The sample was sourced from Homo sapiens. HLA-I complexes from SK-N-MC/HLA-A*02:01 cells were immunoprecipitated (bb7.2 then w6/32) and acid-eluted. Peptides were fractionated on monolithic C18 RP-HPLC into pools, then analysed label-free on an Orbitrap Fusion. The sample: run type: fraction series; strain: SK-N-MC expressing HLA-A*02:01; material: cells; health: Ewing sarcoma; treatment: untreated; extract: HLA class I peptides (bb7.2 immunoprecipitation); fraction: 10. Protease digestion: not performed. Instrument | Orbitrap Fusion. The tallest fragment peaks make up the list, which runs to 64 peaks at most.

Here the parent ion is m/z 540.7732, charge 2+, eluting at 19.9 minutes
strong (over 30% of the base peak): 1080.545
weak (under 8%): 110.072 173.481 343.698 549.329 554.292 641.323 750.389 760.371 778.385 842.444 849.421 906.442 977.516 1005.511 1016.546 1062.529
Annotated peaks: imm H = 110.07, b4 = 554.29, b5 = 641.32, a6 = 750.39, b6-H2O = 760.37, b6 = 778.39, b8-CH4SO = 842.44, b7 = 849.42, b8 = 906.44, a9 = 977.52, b9 = 1005.51, precursor = 1080.55
Best hit: RLM(+15.99)HSHAGVG (99%)
Mods: oxidation on M3
Elemental formula: C44H73N17O13S
Intensity explained: 92%
Bonds covered: 6 of 9
Taxon: Homo sapiens
Order not shown by the fragments: R1-H4